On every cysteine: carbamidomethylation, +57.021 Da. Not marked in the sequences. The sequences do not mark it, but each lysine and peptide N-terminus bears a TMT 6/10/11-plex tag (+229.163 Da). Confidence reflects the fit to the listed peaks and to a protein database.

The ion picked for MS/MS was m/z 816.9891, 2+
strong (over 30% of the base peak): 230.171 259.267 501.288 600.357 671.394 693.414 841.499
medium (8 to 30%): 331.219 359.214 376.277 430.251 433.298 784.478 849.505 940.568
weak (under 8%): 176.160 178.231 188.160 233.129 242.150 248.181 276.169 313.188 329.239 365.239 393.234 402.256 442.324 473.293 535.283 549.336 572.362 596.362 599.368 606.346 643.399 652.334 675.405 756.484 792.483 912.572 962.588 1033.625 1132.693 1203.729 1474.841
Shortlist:
* EAAVALGVPYGK: 99%
Modified residues: only the fixed ones | Calculated monoisotopic mass: 1631.9652 Da | Matched intensity: 75% | Protein's organism: Bacillus subtilis | Precursor neutral mass: 1631.964 Da | Stretches of unproven order: none
Interpreted peaks: tag ion (230.171) | AAV internal (242.150) | AAVA internal (313.188) | a1 (331.219) | b1 (359.214) | y1 (376.277) | a2 (402.256) | b2 (430.251) | y2 (433.298) | a3 (473.293) | b3 (501.288) | a4 (572.362) | y3 (596.362) | b4 (600.357) | a5 (643.399) | b5 (671.394) | y4-H2O (675.405) | y4 (693.414) | a6 (756.484) | b6 (784.478) | y5 (792.483) | b7 (841.499) | y6 (849.505) | a8 (912.572) | b8 (940.568) | y7 (962.588) | y8 (1033.625) | y9 (1132.693) | y10 (1203.729)

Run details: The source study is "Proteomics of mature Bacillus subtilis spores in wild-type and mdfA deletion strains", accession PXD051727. Sampled organism(s): Bacillus subtilis PY79. Sample details: strain: PY79; material: mature spores; extract: high pH reversed-phase peptide fraction; fraction: 5. The protease used was trypsin. Instrument: Orbitrap Fusion.